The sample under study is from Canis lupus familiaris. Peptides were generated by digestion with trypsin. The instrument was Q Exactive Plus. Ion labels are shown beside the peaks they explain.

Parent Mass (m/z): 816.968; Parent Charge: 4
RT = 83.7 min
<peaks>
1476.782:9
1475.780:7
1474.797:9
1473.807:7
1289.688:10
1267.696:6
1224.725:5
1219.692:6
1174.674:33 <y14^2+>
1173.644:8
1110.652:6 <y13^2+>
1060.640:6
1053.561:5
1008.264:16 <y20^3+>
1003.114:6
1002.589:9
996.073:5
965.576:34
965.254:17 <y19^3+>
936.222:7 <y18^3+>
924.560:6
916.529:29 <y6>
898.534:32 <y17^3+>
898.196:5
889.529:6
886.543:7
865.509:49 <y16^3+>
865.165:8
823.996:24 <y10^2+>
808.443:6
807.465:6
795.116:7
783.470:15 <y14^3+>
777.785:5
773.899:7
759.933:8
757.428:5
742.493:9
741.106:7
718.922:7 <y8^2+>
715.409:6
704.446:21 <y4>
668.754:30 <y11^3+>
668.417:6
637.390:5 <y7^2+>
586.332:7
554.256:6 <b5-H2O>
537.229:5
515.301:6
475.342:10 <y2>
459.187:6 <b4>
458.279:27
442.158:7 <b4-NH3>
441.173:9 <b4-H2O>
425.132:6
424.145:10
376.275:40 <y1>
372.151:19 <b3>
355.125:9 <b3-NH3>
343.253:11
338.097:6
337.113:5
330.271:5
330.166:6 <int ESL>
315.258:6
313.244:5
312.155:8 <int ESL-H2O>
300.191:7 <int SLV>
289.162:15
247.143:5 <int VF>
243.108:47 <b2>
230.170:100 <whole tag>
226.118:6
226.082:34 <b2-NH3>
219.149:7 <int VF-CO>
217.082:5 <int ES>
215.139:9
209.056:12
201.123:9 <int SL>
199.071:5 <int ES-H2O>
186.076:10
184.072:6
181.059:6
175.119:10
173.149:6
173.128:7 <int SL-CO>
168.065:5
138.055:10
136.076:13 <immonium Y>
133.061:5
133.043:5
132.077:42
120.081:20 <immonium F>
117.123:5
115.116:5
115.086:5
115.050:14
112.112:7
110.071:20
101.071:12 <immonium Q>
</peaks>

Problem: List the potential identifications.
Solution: NQESLVFVQTDK[TMT6plex]PIYK[TMT6plex]PDQTVK[TMT6plex] (confidence 0.99)

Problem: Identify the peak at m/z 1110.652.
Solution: The peak at m/z 1110.652 is the ion y13^2+, which here means the last 13 residues (TDKPIYKPDQTVK), charge 2+.

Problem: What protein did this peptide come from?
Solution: Alpha-2-macroglobulin (A2M, A0A8C0PDB0), residues 124 to 145.

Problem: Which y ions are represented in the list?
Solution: y1, y2, y4, y6, y7, y8, y10, y11, y13, y14, y16, y17, y18, y19 and y20.